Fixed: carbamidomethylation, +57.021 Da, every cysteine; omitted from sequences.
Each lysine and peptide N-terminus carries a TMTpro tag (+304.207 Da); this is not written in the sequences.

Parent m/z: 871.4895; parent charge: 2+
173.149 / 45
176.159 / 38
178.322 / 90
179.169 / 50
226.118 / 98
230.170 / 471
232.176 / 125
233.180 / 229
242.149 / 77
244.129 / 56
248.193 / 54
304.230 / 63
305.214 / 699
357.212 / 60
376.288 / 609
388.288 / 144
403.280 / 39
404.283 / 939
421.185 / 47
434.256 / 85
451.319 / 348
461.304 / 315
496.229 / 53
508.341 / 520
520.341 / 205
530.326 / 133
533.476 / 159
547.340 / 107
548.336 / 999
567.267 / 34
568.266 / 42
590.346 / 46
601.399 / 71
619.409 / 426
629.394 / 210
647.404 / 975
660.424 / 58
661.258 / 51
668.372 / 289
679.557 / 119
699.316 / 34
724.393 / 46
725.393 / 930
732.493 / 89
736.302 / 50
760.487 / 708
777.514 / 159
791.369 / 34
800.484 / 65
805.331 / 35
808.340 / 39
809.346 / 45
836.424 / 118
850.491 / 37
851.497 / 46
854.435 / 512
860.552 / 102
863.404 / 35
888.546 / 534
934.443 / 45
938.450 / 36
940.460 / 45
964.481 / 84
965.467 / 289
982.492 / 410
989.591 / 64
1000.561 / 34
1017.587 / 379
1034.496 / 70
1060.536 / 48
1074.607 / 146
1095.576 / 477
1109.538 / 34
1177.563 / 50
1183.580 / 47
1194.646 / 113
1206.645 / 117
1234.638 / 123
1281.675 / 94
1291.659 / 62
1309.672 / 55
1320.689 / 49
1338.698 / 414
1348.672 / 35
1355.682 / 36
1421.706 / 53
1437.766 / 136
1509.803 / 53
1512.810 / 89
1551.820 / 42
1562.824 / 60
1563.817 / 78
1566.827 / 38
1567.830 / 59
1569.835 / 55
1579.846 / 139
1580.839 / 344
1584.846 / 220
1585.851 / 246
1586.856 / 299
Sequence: VGSVLQEGCGK
Confidence in the match: almost certain, 99%
Mods: only the fixed ones
Molecular formula: C62[13C]14H130N16[15N]4O23S
Theoretical neutral mass: 1740.9690 Da
Mass error: -2.6 ppm
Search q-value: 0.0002
Source protein: Succinate dehydrogenase [ubiquinone] flavoprotein subunit, mitochondrial (SDHA, P31040)
Location: 528-538
Taxon: Homo sapiens
Neutral mass: 1740.964 Da
Assignments: 451.319: y1, 508.341: y2, 668.372: y3, 725.393: y4, 854.435: y5, 982.492: y6, 1095.576: y7, 1194.646: y8, 1281.675: y9, 1338.698: y10, 404.283: b1, 461.304: b2, 548.336: b3, 647.404: b4, 760.487: b5, 888.546: b6, 1017.587: b7, 1074.607: b8, 1234.638: b9, 1291.659: b10, 836.424: y5-H2O, 964.481: y6-H2O, 965.467: y6-NH3, 1320.689: y10-H2O, 530.326: b3-H2O, 629.394: b4-H2O, 1000.561: b7-NH3, 376.288: a1, 520.341: a3, 619.409: a4, 732.493: a5, 860.552: a6, 989.591: a7, 1206.645: a9, 226.118: int GSV-H2O, 242.149: int LQ, 244.129: int GSV, 357.212: int GSVL, 305.214: cleaved tag

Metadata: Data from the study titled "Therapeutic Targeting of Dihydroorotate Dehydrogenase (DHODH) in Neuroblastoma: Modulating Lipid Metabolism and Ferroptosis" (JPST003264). The sample under study is from Homo sapiens. Recorded for this sample: strain: SK-N-BE(2)C; material: cells; medium: DMEM with 10% fetal bovine serum; mixed conditions: Regorafenib vs DMSO vehicle, DHODH shRNA knockdown vs LacZ control; fraction: fraction 7. The protease used was trypsin. Instrument = Orbitrap Fusion Lumos; fragmentation = HCD.